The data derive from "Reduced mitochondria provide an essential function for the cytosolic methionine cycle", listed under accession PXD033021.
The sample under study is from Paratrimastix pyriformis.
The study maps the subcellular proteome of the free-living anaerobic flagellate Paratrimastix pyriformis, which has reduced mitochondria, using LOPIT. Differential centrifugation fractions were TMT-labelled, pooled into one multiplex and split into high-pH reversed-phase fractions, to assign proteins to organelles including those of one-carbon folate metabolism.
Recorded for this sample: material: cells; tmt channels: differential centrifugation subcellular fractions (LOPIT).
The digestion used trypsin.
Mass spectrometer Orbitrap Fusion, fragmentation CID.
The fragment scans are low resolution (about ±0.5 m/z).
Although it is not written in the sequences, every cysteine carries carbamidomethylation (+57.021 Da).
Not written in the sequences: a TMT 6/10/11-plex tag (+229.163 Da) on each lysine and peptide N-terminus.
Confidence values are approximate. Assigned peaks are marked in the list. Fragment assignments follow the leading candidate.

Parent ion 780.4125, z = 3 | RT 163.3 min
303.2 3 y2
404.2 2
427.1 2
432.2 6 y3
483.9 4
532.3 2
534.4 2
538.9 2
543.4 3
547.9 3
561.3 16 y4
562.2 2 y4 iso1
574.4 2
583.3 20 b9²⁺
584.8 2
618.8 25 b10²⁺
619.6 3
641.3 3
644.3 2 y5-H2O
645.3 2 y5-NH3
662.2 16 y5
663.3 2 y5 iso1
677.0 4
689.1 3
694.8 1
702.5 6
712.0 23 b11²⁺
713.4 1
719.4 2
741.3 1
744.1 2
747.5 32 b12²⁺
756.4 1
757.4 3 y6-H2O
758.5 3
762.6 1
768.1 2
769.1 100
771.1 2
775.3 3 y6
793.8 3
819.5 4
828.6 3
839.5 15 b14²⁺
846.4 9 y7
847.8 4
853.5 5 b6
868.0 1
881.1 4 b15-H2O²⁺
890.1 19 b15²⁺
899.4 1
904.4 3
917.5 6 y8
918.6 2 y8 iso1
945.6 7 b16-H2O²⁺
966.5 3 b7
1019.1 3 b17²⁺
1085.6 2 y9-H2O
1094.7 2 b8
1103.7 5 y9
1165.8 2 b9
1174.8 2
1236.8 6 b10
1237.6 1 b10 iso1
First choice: NTPPDVLQAAWAALTEEQR
Confidence: near certain
Formula: C100[13C]4H164N27[15N]O33
Error: +1.6 ppm
Explained intensity: 58%
Bonds covered: 12 of 18
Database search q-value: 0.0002
From protein: Ran-binding protein 6 (PAPYR_8082, A0ABQ8UEQ8)
Protein positions: 1176-1194
Neutral mass: 2338.216 Da